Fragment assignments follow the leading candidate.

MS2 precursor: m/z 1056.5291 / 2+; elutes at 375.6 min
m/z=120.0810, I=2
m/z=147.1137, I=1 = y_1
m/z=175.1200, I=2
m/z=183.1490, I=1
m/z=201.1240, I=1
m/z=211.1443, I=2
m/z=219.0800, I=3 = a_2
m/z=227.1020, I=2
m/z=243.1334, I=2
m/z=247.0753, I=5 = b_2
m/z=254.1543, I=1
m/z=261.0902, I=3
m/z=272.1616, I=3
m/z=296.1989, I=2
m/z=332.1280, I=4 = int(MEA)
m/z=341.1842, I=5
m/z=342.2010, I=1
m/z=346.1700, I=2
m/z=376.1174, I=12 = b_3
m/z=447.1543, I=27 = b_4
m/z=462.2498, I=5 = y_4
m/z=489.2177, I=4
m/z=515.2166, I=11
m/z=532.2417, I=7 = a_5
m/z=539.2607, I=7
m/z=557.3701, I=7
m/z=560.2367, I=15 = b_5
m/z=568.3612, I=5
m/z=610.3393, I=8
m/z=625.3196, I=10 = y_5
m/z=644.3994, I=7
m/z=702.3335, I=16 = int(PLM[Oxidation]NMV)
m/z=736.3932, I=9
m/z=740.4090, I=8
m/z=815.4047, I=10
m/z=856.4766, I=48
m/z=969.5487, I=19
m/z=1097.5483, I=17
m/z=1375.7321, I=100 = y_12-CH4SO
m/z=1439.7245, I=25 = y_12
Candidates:
* DMEALLPLM[Oxidation]NMVIYSIDK: tentative
* DMEALLPLMNM[Oxidation]VIYSIDK: tentative
Protein: PAT complex subunit CCDC47 (CCDC47, Q96A33) | Residues: 375-392 | Taxon: Homo sapiens

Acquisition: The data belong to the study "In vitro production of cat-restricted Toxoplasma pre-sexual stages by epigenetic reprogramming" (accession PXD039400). The study's record names Homo sapiens and Toxoplasma gondii RH. The sample: strain: RH AP2XII-1 mAID / AP2XI-2 mAID; material: infected human foreskin fibroblast cells; genotype: AP2XII-1 and AP2XI-2 conditional double knockdown (auxin-inducible degron); treatment: indole-3-acetic acid (AP2 depletion); time: 48 h; medium: DMEM with 10% fetal bovine serum. For digestion, trypsin was used. Analysis was carried out on Q Exactive HF.